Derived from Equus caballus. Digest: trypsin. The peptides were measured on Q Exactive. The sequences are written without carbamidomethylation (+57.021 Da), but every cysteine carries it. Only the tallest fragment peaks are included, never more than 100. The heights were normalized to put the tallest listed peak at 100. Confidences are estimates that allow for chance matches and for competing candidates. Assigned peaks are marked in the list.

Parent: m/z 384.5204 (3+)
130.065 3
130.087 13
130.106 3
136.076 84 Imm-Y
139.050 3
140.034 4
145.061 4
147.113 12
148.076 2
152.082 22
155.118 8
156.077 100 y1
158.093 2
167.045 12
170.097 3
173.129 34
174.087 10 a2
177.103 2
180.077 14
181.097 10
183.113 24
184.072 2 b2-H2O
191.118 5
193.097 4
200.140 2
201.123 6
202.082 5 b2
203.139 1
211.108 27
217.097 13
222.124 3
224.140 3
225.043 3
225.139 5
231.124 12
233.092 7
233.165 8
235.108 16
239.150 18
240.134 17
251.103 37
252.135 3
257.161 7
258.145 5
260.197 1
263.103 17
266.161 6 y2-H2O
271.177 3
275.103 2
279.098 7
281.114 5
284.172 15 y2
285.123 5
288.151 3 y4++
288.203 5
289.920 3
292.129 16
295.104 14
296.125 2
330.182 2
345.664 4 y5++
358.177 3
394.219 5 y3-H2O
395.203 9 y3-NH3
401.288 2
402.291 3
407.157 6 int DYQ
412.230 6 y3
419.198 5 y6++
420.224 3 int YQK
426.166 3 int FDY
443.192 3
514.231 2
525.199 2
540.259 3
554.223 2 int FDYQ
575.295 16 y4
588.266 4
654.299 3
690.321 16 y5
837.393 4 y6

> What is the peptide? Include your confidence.
NSLFDYQKH (almost certain)

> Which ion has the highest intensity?
What appears at m/z 156.077 is y1, namely the last residue (H), charge 1+.